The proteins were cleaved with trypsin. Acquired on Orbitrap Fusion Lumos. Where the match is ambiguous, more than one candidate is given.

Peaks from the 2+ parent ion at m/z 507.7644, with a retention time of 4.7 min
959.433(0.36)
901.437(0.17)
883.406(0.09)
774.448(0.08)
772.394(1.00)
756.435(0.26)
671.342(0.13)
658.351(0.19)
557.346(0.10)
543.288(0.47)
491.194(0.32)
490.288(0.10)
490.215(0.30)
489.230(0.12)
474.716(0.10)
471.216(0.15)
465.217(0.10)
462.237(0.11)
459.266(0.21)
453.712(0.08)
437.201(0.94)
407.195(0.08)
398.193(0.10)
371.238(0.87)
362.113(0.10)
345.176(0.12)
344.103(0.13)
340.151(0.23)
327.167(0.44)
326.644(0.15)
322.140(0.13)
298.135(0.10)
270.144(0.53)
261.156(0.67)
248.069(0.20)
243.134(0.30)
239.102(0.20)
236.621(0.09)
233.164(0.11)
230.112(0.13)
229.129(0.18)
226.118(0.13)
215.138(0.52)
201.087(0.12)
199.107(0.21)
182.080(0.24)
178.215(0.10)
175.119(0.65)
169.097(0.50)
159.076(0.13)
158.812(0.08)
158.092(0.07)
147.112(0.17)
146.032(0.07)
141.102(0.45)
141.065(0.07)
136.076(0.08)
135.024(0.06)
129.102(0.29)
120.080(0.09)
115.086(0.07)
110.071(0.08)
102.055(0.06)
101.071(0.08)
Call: IETQGDPVR
Certainty: confident
Modified residues: none
Calculated monoisotopic mass: 1013.5142 Da
Precursor mass error: +0.1 ppm
Observed mass: 1013.514 Da
Order not fixed by the main ion series: G5-D6, P7-V8
Ions assigned: 101.07 is immonium Q; 102.06 is immonium E; 158.09 is y1-NH3; 175.12 is y1; 215.14 is a2; 243.13 is b2; 371.24 is y3; 543.29 is y5; 671.34 is y6; 772.39 is y7; 901.44 is y8